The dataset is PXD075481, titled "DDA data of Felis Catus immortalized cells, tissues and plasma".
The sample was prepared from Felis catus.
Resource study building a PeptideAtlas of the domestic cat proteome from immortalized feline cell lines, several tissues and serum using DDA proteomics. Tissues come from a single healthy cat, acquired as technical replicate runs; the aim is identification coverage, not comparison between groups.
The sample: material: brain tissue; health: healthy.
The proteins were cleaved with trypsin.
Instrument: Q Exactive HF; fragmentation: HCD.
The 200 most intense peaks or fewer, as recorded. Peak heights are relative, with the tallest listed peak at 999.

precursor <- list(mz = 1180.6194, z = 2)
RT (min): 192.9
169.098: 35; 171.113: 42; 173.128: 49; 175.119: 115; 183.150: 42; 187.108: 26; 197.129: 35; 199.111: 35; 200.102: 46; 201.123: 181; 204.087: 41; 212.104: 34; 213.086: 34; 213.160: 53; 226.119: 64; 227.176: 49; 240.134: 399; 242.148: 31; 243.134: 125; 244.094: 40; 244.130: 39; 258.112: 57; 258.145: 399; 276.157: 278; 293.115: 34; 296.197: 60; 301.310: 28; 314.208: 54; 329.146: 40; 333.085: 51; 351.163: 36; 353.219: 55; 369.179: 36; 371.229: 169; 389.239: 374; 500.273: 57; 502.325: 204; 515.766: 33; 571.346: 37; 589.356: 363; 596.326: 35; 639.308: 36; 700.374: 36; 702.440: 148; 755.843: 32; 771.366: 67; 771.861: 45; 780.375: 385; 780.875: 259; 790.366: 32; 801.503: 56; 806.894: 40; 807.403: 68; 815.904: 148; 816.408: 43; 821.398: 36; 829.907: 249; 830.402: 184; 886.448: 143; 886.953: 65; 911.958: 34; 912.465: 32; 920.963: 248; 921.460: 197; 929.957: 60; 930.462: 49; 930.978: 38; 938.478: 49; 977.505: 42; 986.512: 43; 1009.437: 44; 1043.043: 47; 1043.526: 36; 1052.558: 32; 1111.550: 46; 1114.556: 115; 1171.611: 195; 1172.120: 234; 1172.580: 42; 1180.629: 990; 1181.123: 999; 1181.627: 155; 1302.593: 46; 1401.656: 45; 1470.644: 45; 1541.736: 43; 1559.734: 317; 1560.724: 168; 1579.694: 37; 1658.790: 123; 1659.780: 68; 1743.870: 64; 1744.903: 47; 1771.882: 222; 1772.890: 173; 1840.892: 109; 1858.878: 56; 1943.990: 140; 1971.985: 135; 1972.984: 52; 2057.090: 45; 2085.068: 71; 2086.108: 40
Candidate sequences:
* EKIETELRDICNDVLSLLEK (prob. 99%)
Formula: C101H174N26O36S
Species: Felis catus
Peak labels: 173.128 (int. LS-CO) | 201.123 (int. LS) | 213.160 (int. VL) | 227.176 (int. LL) | 240.134 (b2-H2O) | 243.134 (int. IE) | 258.145 (b2) | 276.157 (y2) | 296.197 (int. LSL-H2O) | 314.208 (int. LSL) | 329.146 (int. NDV) | 333.085 (int. CND) | 353.219 (b3-H2O) | 371.229 (b3) | 389.239 (y3) | 500.273 (b4) | 502.325 (y4) | 571.346 (y5-H2O) | 589.356 (y5) | 702.440 (y6) | 771.366 (b13-H2O^2) | 771.861 (b13-H2O^2+i) | 780.375 (b13^2) | 780.875 (b13^2+i) | 801.503 (y7) | 821.398 (b14-NH3^2) | 829.907 (b14^2) | 830.402 (b14^2+i) | 886.448 (b15^2) | 886.953 (b15^2+i) | 920.963 (b16-H2O^2) | 921.460 (b16-H2O^2+i) | 929.957 (b16^2) | 930.462 (b16^2+i) | 930.978 (y16^2) | 977.505 (b17-H2O^2) | 986.512 (b17^2) | 1043.043 (b18^2) | 1043.526 (y18-NH3^2) | 1114.556 (b9) | 1171.611 (p-H2O^2) | 1172.120 (p-H2O^2+i) | 1180.629 (p^2) | 1181.123 (p^2+i) | 1181.627 (p^2+2i) | 1541.736 (b13-H2O) | 1559.734 (b13) | 1560.724 (b13+i) | 1658.790 (b14) | 1659.780 (b14+i) | 1771.882 (b15) | 1772.890 (b15+i) | 1840.892 (b16-H2O) | 1971.985 (b17) | 1972.984 (b17+i) | 2057.090 (a18) | 2085.068 (b18) | 2086.108 (y18-NH3)